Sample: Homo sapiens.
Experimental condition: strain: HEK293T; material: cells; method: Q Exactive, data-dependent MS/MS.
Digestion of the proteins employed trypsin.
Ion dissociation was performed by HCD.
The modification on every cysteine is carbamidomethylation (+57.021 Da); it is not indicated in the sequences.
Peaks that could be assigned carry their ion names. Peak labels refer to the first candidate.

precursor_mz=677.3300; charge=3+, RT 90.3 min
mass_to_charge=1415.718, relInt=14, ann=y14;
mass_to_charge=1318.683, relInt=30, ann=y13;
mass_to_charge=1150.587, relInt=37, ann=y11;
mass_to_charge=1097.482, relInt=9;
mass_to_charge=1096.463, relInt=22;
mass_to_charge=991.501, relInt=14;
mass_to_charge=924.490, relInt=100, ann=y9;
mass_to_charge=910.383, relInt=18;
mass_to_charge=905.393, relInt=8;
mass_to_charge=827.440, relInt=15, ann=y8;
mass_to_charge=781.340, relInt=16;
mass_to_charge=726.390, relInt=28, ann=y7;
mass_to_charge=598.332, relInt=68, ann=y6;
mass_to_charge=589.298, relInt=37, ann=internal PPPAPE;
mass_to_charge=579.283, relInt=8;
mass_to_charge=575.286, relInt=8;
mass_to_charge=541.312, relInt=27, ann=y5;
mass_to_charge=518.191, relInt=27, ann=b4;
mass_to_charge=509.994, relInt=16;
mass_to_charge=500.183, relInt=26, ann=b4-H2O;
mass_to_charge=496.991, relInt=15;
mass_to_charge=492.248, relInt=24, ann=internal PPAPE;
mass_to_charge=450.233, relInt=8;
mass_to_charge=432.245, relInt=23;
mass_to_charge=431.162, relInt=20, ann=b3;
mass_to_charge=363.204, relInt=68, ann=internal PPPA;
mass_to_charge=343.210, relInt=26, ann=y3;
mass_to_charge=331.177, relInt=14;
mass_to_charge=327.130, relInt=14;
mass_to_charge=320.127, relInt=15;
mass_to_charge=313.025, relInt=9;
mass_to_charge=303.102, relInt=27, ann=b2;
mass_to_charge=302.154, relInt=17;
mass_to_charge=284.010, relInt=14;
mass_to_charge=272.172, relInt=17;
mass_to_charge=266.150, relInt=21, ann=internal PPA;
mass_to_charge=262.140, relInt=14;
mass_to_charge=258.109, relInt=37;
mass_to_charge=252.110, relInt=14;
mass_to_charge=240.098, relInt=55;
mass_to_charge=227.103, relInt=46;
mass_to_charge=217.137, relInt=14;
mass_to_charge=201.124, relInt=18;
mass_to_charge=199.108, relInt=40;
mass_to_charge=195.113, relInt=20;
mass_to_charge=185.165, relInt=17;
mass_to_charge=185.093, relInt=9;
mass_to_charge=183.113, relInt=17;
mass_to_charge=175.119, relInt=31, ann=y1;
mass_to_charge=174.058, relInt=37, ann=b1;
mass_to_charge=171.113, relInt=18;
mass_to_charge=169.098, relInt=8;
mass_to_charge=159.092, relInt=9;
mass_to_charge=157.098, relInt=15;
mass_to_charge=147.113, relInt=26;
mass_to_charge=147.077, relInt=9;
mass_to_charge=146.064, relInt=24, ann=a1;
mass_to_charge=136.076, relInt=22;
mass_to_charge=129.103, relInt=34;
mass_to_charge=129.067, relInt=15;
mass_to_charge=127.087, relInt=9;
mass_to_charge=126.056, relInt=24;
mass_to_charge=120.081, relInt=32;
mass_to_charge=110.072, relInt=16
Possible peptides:
#1 (+42.01)-MEQSPPPAPEPTQGPTPAR (confident)
Molecular formula: C87H136N24O30S
Calculated monoisotopic mass: 2028.9575 Da
Precursor error: +5.3 ppm
Intensity explained: 46%
Organism: Homo sapiens
Observed mass: 2028.968 Da
Residues the ladder does not order: P7-A8, P9-E10, P15-T16, P17-A18